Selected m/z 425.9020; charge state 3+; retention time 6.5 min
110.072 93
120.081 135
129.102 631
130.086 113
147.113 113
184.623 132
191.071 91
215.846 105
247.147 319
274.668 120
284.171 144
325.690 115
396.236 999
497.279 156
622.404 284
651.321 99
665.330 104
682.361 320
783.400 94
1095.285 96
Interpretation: ARPAPTGQVNHK, almost certain
Elemental formula: C54H90N20O16
Precursor error: -0.2 ppm
Explained intensity: 72%
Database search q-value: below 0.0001
Organism: Nasonia vitripennis
Precursor neutral mass: 1274.684 Da
Order not shown by the fragments: A1-A4, G7-Q8, V9-N10
Marked peaks: 110.072 H immonium; 129.102 y(1)-H2O; 130.086 y(1)-NH3; 147.113 y(1); 247.147 b(5) 2+; 284.171 y(2); 396.236 b(4); 497.279 y(4); 665.330 y(6)-NH3; 682.361 y(6); 783.400 y(7)

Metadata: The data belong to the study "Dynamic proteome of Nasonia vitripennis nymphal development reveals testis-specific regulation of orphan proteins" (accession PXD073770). The sample analysed here came from Nasonia vitripennis. Digestion: trypsin. The instrument was Q Exactive HF.